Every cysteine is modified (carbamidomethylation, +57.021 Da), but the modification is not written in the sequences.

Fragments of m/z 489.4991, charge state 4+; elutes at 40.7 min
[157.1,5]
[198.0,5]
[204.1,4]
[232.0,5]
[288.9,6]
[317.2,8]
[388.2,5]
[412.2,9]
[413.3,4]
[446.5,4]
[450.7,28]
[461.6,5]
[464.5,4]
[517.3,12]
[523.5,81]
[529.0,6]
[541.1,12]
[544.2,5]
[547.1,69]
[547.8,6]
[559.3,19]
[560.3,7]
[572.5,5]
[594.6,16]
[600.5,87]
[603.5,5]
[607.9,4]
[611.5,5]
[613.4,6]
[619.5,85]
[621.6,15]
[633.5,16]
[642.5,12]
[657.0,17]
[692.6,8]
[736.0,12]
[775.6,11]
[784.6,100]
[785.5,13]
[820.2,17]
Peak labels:
m/z 157.1: b2
m/z 317.2: b3
m/z 388.2: b4
m/z 412.2: y4
m/z 450.7: b10++
m/z 523.5: y16+++
m/z 529.0: y10++
m/z 547.1: y17+++
m/z 559.3: y5
m/z 560.3: y5 isotope
m/z 600.5: y18+++
m/z 619.5: y19+++
m/z 621.6: y12++
m/z 633.5: b14-H2O++
m/z 642.5: b14++
m/z 657.0: y13++
m/z 692.6: y14++
m/z 736.0: y15++
m/z 775.6: y16-H2O++
m/z 784.6: y16++
m/z 820.2: y17++
Putative peptide: VGCAPSAAGKGPETLFAGHK - 0.99
Modified residues: only the fixed ones | Formula: C85H135N25O26S | Monoisotopic mass: 1953.9731 Da | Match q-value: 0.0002

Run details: Species in the dataset: Mus musculus and Rattus norvegicus. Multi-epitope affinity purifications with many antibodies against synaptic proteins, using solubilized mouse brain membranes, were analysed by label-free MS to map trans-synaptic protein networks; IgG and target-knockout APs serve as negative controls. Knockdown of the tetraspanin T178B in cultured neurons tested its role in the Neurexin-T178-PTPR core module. Sample conditions: material: brain membrane fraction; treatment: affinity purification with anti-NRX1-3; method: Orbitrap Elite, CID top10. The protease here was trypsin. The fragmentation method was CID. The fragment scans are low resolution (about ±0.5 m/z).